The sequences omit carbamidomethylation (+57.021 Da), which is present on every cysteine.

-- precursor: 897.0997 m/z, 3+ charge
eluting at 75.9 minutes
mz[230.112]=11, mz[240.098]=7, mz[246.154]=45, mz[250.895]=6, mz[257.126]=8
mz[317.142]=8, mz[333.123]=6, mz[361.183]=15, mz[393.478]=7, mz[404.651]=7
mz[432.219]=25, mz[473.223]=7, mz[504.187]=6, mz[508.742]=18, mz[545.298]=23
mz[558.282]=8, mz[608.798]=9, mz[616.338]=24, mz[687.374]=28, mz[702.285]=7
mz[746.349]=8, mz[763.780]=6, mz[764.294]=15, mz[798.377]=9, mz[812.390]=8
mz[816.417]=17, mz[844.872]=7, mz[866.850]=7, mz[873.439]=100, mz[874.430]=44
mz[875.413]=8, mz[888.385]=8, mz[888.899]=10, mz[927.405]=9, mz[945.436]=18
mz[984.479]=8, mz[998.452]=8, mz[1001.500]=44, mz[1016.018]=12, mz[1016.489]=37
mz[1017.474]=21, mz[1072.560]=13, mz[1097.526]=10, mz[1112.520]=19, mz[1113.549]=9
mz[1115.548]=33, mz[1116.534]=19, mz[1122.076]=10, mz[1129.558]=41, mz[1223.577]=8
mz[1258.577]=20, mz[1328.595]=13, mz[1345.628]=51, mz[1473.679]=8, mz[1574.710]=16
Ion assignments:
int TQ: 230.112
y2: 246.154
int TQS: 317.142
y3: 361.183
y4: 432.219
b8++: 473.223
b4: 504.187
b9++: 508.742
y5: 545.298
b10++: 558.282
b11++: 608.798
y6: 616.338
y7: 687.374
y8: 816.417
y9: 873.439
b8: 945.436
y10-NH3: 984.479
y10: 1001.500
b9: 1016.489
b10-H2O: 1097.526
y11-NH3: 1112.520
b10: 1115.548
y11: 1129.558
y13-NH3: 1328.595
y13: 1345.628
y14: 1473.679
y15: 1574.710
Proposed peptides: {"CQNTKLEAAVTQSEQQGEAALADAR": 0.99}
Molecular formula: C108H181N35O43S
Theoretical neutral mass: 2688.2773 Da
Share of listed intensity explained: 68%
Cleavages seen: 16 of 24
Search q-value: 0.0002
Observed mass: 2688.277 Da
Order not fixed by the main ion series: C1-T4, K5-A8, S13-E14, A24-R25

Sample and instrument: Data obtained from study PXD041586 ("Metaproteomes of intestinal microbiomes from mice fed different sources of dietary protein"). Conditions of this sample: strain: C57BL/6J; material: feces; treatment: 20% casein protein diet. Proteins were digested with trypsin. Spectra from Q Exactive HF, fragmentation method HCD.